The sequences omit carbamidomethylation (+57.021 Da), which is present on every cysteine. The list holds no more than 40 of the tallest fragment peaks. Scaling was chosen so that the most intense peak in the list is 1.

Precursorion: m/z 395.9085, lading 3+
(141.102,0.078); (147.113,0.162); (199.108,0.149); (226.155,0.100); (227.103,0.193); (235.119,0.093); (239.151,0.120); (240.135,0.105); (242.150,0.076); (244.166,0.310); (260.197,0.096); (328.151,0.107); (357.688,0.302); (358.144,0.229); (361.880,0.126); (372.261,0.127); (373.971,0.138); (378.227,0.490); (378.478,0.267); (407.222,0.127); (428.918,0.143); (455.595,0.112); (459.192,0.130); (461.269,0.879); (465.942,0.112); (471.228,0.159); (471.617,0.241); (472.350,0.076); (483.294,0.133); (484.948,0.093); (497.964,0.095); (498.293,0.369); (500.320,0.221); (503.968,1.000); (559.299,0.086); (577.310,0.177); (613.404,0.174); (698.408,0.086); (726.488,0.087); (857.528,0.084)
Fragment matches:
147.113,y1 +K
260.197,y2 +L
472.350,y4 +VI
235.119,b2 +HP
577.310,b6
357.688,b7++ +H
407.222,b8++ +V
559.299,b6-H2O
Best hit: HPAGTIHVILK
Confidence: very likely, 90%
Lower-ranked matches: none close
Modifications: none
Molecular formula: C55H92N16O13
Calculated monoisotopic mass: 1184.7030 Da
Mass error: +0.6 ppm
Protein match: Protein fantom (RPGRIP1L, Q68CZ1)
Residues: 905-915
Protein's organism: Homo sapiens
Order not shown by the fragments: H1-P2, A3-I6
Likely interfering peptide: TPEMIIQKPK [z=3] - b2 199.108, y2 244.166, b3 328.151, y3 372.261, b4 459.192, y4 500.320, y5 613.404, y6 726.488, y7 857.528

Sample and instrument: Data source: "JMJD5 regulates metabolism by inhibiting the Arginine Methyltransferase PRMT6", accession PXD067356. Organisms in this study: Homo sapiens and Mus musculus. The sample: genotype: JMJD5 catalytically dead mutant. The digesting enzyme was trypsin. Fragment spectra were generated by HCD and measured on Orbitrap Fusion Lumos.